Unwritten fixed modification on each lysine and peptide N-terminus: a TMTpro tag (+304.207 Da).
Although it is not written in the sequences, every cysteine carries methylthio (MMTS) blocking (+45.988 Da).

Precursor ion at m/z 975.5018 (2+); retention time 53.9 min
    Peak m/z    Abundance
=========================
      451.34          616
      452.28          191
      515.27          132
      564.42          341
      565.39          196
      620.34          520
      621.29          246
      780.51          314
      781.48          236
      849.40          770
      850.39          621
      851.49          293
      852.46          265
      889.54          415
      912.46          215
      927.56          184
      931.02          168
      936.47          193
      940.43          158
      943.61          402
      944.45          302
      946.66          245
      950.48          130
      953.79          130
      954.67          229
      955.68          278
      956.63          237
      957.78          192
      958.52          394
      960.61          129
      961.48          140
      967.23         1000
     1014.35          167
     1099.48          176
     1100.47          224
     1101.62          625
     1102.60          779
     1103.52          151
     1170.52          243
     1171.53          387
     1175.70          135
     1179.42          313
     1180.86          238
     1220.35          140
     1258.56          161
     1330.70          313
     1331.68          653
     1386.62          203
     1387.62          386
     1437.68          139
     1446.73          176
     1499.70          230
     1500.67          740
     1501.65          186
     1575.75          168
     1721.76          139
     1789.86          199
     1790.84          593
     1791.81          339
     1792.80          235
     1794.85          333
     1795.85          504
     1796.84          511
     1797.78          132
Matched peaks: 451.34 (y1), 564.42 (y2), 780.51 (y4), 851.49 (y5), 1101.62 (y7), 1330.70 (y9), 620.34 (b3), 849.40 (b5), 936.47 (b6), 1099.48 (b7), 1170.52 (b8), 1386.62 (b10), 1499.70 (b11), 452.28 (y1 13C), 621.29 (b3 13C)
Potential peptides: {"AEDNDSYASEIK": "99%"}
PTMs: only the fixed ones
Chemical formula: C71[13C]14H134N16[15N]4O31
Calculated mass: 1948.9875 Da
Intensity explained: 27%
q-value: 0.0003
Order taken from the database: A1-D3, N4-D5, S9-E10

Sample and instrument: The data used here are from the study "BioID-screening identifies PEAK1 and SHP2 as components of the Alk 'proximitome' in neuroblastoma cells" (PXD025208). The sample material stems from Homo sapiens. Sample conditions: strain: neuroblastoma cell line expressing inducible ALK-BirA*; material: cells; extract: streptavidin pull-down of biotinylated proteins. For digestion, trypsin was used. Instrument: Orbitrap Fusion Lumos; fragmentation: CID. Expect fragment mass errors of up to 0.5 m/z.